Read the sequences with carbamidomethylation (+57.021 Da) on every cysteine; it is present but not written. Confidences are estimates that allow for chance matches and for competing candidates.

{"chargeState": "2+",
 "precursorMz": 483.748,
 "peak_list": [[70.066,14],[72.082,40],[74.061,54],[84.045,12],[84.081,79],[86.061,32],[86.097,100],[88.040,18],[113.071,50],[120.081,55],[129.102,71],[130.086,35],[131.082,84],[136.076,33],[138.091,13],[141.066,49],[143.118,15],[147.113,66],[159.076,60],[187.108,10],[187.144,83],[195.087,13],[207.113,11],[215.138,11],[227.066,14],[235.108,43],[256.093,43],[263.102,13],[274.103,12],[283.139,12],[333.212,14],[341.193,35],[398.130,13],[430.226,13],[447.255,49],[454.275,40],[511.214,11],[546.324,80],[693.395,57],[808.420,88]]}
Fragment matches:
y1+	147.113
y3+	333.212
y4+	447.255
y5+	546.324
y6+	693.395
y7+	808.420
b2+	159.076
b3+	274.103
y1-H2O+	129.102
y1-NH3+	130.086
y4-NH3+	430.226
b2-H2O+	141.066
b3-H2O+	256.093
a2+	131.082
internal-SV	187.108
internal-DF-CO	235.108
internal-DF	263.102
immonium V	72.082
immonium T	74.061
immonium K-NH3	84.081
immonium D	88.040
immonium F	120.081
Possible identities: {"GTDFVNSVK": "99%"}
Modified residues: none
Monoisotopic mass: 965.4818 Da
Share of listed intensity explained: 67%
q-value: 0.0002
Stretches of unproven order: G1-T2, S7-V8

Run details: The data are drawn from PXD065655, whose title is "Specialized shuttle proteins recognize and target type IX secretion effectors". Sample organism: Flavobacterium johnsoniae. Cells cross-linked with DSSO, lysed in DDM, anti-GFP agarose pull-down, short SDS-PAGE stacking, in-gel trypsin digest; nanoLC C18 50 cm, Q Exactive Plus, data-dependent top-10 HCD, label-free quantification. The sample: strain: CJ1827 (streptomycin-resistant derivative of ATCC 17061); material: cell lysate; medium: Casitone Yeast Extract (CYE); extract: anti-GFP co-immunoprecipitation after DSSO cross-linking. For digestion, trypsin was used. MS used: Q Exactive Plus. Fragment peaks have been charge-reduced to 1+ wherever their charge could be determined.